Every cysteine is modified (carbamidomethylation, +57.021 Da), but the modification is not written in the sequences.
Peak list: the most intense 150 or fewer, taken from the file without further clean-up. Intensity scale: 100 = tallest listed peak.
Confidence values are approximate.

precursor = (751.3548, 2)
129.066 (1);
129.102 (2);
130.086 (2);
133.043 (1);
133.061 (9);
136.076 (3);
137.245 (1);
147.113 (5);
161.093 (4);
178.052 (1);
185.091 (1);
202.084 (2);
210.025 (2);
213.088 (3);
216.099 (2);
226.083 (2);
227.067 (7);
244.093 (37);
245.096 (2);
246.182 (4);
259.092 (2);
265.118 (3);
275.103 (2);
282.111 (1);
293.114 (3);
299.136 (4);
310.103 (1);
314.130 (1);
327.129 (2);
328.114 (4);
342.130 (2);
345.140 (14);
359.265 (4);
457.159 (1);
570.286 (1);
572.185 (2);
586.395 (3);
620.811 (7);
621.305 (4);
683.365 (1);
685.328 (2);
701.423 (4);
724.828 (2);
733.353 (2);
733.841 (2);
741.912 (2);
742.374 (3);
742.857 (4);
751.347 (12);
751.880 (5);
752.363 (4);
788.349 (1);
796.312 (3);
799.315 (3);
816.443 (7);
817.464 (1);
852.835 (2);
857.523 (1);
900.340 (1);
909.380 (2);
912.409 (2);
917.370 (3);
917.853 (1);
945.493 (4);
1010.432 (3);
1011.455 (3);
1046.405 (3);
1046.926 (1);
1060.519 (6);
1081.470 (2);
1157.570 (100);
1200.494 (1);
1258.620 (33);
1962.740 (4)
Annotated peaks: y(1) = 147.113 | y(2) = 246.182 | y(3) = 359.265 | y(5) = 586.395 | y(6) = 701.423 | y(7) = 816.443 | y(8) = 945.493 | y(9) = 1060.519 | y(10) = 1157.570 | y(11) = 1258.620 | b(2) = 244.093 | b(3) = 345.140 | y(1)-18 = 129.102 | y(1)-17 = 130.086 | y(10)-18^2 = 570.286 | y(11)-18^2 = 620.811 | y(12)-17^2 = 685.328 | b(2)-18 = 226.083 | b(2)-17 = 227.067 | b(3)-18 = 327.129 | b(3)-17 = 328.114 | a(2) = 216.099 | PD-28 internal = 185.091 | PD internal = 213.088 | PDE internal = 342.130 | PDEN[Deamidated] internal = 457.159 | PDEN[Deamidated]D internal = 572.185 | b(2)+i = 245.096
Hits:
1. DQTPDEN[Deamidated]DQVIVK - secure
Mods: deamidation on N7; Precursor mass error: +0.4 ppm; Explained intensity: 68%; Cleavages seen: 10 of 12; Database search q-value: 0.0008; From protein: Insulin-like growth factor 2 mRNA-binding protein 1 (IGF2BP1, Q9NZI8); Taxon: Homo sapiens; Observed mass: 1500.695 Da

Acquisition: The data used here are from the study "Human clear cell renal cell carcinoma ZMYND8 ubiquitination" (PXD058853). The sample was taken from Homo sapiens. The study asks how the ubiquitin ligase adaptor SPOP modifies ZMYND8 in clear cell renal cell carcinoma and drives mTOR inhibitor resistance. For this dataset, tagged ZMYND8 was co-expressed with ubiquitin and SPOP in 293T cells and immunopurified (anti-HA or anti-Flag) to map ubiquitination sites. The protease used was trypsin. Measured on LTQ Orbitrap Elite. Processing: isotope clusters collapsed and converted to charge 1; other peaks left as measured.